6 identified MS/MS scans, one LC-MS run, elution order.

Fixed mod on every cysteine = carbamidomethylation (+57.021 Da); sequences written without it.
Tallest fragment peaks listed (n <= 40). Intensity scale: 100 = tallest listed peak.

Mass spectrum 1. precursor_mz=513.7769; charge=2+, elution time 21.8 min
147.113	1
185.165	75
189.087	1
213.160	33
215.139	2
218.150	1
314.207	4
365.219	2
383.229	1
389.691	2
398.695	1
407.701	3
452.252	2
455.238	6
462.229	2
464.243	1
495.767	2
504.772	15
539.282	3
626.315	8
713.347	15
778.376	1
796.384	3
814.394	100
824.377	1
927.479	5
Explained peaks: 147.113 y(1), 218.150 y(2), 365.219 y(3), 452.252 y(4), 539.282 y(5), 626.315 y(6), 713.347 y(7), 814.394 y(8), 407.701 y(8)++, 927.479 y(9), 464.243 y(9)++, 213.160 b(2), 314.207 b(3), 796.384 y(8)-H2O, 398.695 y(8)-H2O++, 455.238 y(9)-H2O++, 383.229 b(4)-H2O, 185.165 a(2), 504.772 prec-H2O++, 189.087 int. TS, 215.139 int. IT
Best match: VITSSSSFAK (99%)
Precursor neutral mass: 1025.539 Da

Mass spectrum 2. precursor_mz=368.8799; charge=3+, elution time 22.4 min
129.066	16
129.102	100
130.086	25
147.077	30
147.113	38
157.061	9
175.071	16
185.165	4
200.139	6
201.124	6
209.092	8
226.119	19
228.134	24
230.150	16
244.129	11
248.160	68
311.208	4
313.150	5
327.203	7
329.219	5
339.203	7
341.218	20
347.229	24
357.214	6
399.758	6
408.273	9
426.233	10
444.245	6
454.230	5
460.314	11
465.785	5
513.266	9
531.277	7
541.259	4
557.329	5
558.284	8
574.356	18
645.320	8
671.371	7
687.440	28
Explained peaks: 147.113 y(1), 248.160 y(2), 347.229 y(3), 460.314 y(4), 574.356 y(5), 687.440 y(6), 408.273 y(7)++, 465.785 y(8)++, 175.071 b(2), 531.277 b(5), 645.320 b(6), 129.102 y(1)-H2O, 130.086 y(1)-NH3, 230.150 y(2)-H2O, 329.219 y(3)-H2O, 557.329 y(5)-NH3, 399.758 y(7)-NH3++, 157.061 b(2)-H2O, 513.266 b(5)-H2O, 147.077 a(2), 200.139 int. LN-CO, 201.124 int. VT, 228.134 int. LN, 244.129 int. DK, 327.203 int. NLV, 341.218 int. LNL, 357.214 int. DKL, 444.245 int. SDKL
Best match: SSDKLNLVTK (99%)
Precursor neutral mass: 1103.618 Da

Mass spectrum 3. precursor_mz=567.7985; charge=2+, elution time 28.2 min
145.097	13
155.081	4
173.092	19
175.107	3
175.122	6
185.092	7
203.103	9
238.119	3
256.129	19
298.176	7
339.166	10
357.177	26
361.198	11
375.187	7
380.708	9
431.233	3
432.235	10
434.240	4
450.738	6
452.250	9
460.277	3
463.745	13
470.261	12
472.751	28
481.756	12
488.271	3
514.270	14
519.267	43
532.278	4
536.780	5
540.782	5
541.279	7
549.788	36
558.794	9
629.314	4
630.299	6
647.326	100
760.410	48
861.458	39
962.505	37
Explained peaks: 361.198 y(2), 432.235 y(3), 519.267 y(4), 647.326 y(5), 760.410 y(6), 380.708 y(6)++, 861.458 y(7), 431.233 y(7)++, 962.505 y(8), 481.756 y(8)++, 532.278 y(9)++, 173.092 b(2), 375.187 b(4), 488.271 b(5), 629.314 y(5)-H2O, 630.299 y(5)-NH3, 472.751 y(8)-H2O++, 155.081 b(2)-H2O, 256.129 b(3)-H2O, 357.177 b(4)-H2O, 470.261 b(5)-H2O, 145.097 a(2), 460.277 a(5), 558.794 prec-H2O++, 175.107 int. TT-CO, 185.092 int. TT-H2O, 203.103 int. TT
Best match: ATTTIQSAWR (99%)
Precursor neutral mass: 1133.582 Da

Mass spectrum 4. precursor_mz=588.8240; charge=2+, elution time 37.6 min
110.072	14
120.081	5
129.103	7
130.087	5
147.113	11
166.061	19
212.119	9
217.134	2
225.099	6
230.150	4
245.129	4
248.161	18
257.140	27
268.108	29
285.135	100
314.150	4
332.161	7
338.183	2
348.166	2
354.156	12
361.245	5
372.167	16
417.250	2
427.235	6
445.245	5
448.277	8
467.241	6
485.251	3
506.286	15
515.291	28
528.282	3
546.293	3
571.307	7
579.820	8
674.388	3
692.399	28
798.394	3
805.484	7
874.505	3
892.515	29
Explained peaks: 147.113 y(1), 248.161 y(2), 361.245 y(3), 448.277 y(4), 692.399 y(6), 805.484 y(7), 892.515 y(8), 515.291 y(9)++, 285.135 b(2), 372.167 b(3), 485.251 b(4), 129.103 y(1)-H2O, 130.087 y(1)-NH3, 230.150 y(2)-H2O, 674.388 y(6)-H2O, 874.505 y(8)-H2O, 506.286 y(9)-H2O++, 354.156 b(3)-H2O, 467.241 b(4)-H2O, 798.394 b(7)-H2O, 257.140 a(2), 579.820 prec-H2O++, 217.134 int. PF-CO, 225.099 int. HS, 245.129 int. PF, 314.150 int. PFS-H2O, 332.161 int. PFS, 338.183 int. HSL, 445.245 int. SLPF, 546.293 int. PFSLT, 110.072 imm(H), 120.081 imm(F)
Best match: FHSLPFSLTK (99%)
Precursor neutral mass: 1175.633 Da

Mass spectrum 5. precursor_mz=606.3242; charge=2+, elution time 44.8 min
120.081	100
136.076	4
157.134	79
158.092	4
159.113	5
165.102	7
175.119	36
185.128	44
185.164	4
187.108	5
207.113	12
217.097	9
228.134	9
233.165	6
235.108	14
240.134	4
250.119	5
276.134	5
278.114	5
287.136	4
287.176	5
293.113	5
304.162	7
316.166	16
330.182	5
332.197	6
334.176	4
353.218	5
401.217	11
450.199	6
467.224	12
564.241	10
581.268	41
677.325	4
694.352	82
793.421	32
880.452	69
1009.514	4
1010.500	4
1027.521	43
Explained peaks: 175.119 y(1), 304.162 y(2), 467.224 y(3), 581.268 y(4), 694.352 y(5), 793.421 y(6), 880.452 y(7), 1027.521 y(8), 185.128 b(2), 332.197 b(3), 158.092 y(1)-NH3, 287.136 y(2)-NH3, 450.199 y(3)-NH3, 564.241 y(4)-NH3, 677.325 y(5)-NH3, 1009.514 y(8)-H2O, 1010.500 y(8)-NH3, 401.217 b(4)-H2O, 157.134 a(2), 159.113 int. SV-CO, 187.108 int. SV, 207.113 int. FS-CO, 217.097 int. FS-H2O, 228.134 int. LN, 235.108 int. FS, 250.119 int. NY-CO, 278.114 int. NY, 293.113 int. YE, 316.166 int. FSV-H2O, 334.176 int. FSV, 120.081 imm(F), 136.076 imm(Y)
Best match: ALFSVLNYER (99%)
Precursor neutral mass: 1210.634 Da

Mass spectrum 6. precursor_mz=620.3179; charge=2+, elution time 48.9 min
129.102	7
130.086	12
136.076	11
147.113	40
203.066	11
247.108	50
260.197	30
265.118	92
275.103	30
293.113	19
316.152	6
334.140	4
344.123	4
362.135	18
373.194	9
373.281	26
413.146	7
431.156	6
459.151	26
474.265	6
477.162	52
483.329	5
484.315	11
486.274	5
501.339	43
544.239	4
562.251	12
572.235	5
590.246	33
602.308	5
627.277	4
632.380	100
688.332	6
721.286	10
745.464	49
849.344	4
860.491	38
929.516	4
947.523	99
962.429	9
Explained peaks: 147.113 y(1), 260.197 y(2), 373.281 y(3), 501.339 y(4), 632.380 y(5), 745.464 y(6), 860.491 y(7), 947.523 y(8), 474.265 y(8)++, 293.113 b(2), 129.102 y(1)-H2O, 130.086 y(1)-NH3, 483.329 y(4)-H2O, 484.315 y(4)-NH3, 929.516 y(8)-H2O, 275.103 b(2)-H2O, 362.135 b(3)-H2O, 477.162 b(4)-H2O, 590.246 b(5)-H2O, 721.286 b(6)-H2O, 849.344 b(7)-H2O, 962.429 b(8)-H2O, 265.118 a(2), 203.066 int. SD, 316.152 int. SDL, 486.274 int. LMQL, 136.076 imm(Y)
Best match: EYSDLMQLLK (99%)
Precursor neutral mass: 1238.621 Da

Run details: Precursor fragmentation: HCD. The sample consists of synthetic peptides.